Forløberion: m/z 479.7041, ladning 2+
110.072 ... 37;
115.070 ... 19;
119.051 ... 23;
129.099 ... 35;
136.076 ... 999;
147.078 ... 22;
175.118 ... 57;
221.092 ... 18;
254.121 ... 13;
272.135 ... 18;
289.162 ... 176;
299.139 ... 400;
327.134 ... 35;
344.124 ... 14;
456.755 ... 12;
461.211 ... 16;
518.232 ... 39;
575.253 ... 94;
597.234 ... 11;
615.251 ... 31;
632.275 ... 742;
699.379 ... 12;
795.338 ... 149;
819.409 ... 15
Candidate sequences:
- YYGGGGDGGR 99%
Modifications: none; Monoisotopic mass: 957.3941 Da; Precursor error: -0.4 ppm; Intensity explained: 93%
Peak identities:
- 175.118: y1
- 289.162: y3
- 461.211: y5
- 518.232: y6
- 575.253: y7
- 632.275: y8
- 795.338: y9
- 327.134: b2
- 272.135: y3-NH3
- 615.251: y8-NH3
- 299.139: a2
- 221.092: int YG
- 136.076: imm. Y

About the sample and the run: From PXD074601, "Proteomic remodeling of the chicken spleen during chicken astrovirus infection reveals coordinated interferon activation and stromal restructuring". Sample source (organism): Gallus gallus. Recorded for this sample: strain: specific-pathogen-free White Leghorn; material: spleen; time: 4 days post-infection. Digestion: trypsin. Recorded on Q Exactive.